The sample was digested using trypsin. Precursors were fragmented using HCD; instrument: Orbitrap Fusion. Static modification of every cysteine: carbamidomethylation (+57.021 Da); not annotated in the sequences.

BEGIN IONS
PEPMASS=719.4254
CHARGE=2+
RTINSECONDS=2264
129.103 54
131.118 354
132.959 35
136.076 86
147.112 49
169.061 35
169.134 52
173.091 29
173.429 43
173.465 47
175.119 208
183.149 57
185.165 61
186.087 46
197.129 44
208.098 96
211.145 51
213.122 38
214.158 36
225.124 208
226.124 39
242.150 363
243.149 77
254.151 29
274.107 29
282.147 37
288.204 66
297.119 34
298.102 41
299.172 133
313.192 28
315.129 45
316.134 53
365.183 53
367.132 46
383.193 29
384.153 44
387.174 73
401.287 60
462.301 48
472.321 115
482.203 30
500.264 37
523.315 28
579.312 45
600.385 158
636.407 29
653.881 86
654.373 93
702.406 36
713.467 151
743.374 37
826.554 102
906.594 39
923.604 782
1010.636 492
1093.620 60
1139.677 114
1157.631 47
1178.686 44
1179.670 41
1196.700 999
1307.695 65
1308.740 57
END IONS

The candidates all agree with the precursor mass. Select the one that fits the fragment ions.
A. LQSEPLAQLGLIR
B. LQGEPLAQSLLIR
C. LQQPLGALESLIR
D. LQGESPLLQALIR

Answer D: LQGESPLLQALIR. Series b and y, matched ions: 5 for A, 8 for B, 5 for C and 14 for D.

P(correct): 99%
Fragment matches: 175.119 [y1], 183.149 [internal PL-CO], 186.087 [internal QG], 211.145 [internal PL], 214.158 [a2], 225.124 [b2-NH3], 242.150 [b2], 282.147 [b3-NH3], 288.204 [y2], 297.119 [internal QGE-H2O], 299.172 [b3], 315.129 [internal QGE], 401.287 [y3], 462.301 [y8^2], 472.321 [y4], 600.385 [y5], 636.407 [internal PLLQAL], 653.881 [y12-H2O^2], 654.373 [y12-NH3^2], 713.467 [y6], 826.554 [y7], 923.604 [y8], 1010.636 [y9], 1139.677 [y10], 1178.686 [y11-H2O], 1179.670 [y11-NH3], 1196.700 [y11]